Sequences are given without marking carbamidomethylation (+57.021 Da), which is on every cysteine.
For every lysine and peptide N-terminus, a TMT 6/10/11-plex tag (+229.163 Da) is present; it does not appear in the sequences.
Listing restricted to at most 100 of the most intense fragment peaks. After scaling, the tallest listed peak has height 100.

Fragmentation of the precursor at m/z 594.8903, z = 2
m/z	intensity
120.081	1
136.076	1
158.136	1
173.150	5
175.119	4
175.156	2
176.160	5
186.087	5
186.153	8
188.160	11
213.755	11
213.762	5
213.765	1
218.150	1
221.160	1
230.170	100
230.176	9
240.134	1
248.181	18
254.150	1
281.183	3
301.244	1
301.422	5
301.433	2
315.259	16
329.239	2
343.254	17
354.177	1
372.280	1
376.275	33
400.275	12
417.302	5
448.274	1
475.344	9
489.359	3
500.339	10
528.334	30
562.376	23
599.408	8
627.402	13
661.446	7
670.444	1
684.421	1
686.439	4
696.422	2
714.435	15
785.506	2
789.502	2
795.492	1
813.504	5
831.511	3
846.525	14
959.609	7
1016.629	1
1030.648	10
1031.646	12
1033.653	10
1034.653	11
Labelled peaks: 376.275 (y1 +K) | 475.344 (y2 +V) | 562.376 (y3 +S) | 661.446 (y4 +V) | 789.502 (y5 +Q) | 846.525 (y6 +G) | 343.254 (b1 +L) | 400.275 (b2 +G) | 528.334 (b3 +Q) | 627.402 (b4 +V) | 714.435 (b5 +S) | 813.504 (b6 +V) | 696.422 (b5-H2O) | 795.492 (b6-H2O) | 315.259 (a1) | 372.280 (a2) | 500.339 (a3) | 599.408 (a4) | 686.439 (a5) | 785.506 (a6) | 186.087 (int GQ) | 230.170 (whole tag)
Top candidate: LGQVSVK (uncertain); else IGQVSVK (uncertain)
Leucine and isoleucine cannot be told apart here.

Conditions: This one is from Mus musculus. Sample conditions: run type: fraction series; material: hippocampus; time: 12 months of age; extract: RIPA-insoluble fraction (8 M urea, 2% SDS); tmt mix: wild type and N40K transgenic; fraction: 25. Protease for the digest: trypsin. Instrument: Q Exactive HF (fragmentation by HCD).